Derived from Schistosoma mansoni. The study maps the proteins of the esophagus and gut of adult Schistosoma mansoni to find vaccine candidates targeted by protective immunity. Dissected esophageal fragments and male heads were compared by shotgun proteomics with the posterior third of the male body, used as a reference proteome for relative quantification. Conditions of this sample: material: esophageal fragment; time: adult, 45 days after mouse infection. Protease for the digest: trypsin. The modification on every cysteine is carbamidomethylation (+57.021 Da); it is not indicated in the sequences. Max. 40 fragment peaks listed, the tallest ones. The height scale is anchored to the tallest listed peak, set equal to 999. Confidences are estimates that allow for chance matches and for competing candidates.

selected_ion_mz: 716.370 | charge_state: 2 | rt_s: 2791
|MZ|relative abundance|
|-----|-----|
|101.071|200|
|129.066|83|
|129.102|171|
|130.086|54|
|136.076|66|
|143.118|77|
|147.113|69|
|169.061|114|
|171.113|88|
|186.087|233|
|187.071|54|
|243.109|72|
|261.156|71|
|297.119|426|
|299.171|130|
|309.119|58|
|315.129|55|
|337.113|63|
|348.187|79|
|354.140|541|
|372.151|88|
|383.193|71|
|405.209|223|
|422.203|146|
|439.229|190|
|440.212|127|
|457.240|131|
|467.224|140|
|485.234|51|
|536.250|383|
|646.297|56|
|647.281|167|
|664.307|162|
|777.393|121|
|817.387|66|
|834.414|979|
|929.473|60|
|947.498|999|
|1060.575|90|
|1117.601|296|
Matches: {"EGQGIIGLQMGSNK": "99%"}
Modified residues: none
Chemical formula: C59H102N18O21S
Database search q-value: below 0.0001
Measured neutral mass: 1430.725 Da
Assigned peaks:
947.498 → y9+
834.414 → y8+
354.140 → b4-H2O+
297.119 → b3-H2O+
536.250 → y5+
1117.601 → y11+
186.087 → internal GQ
405.209 → y4+
101.071 → immonium Q
129.102 → y1-H2O+
647.281 → y6-NH3+
664.307 → y6+
467.224 → b5-H2O+
457.240 → a5+
299.171 → internal QGI
777.393 → y7+
169.061 → b2-H2O+
1060.575 → y10+
372.151 → b4+
171.113 → internal GI
348.187 → y3+
143.118 → internal GI-CO
243.109 → internal GQG
261.156 → y2+
147.113 → y1+
817.387 → y8-NH3+
646.297 → y6-H2O+
315.129 → b3+
187.071 → b2+
130.086 → y1-NH3+
485.234 → b5+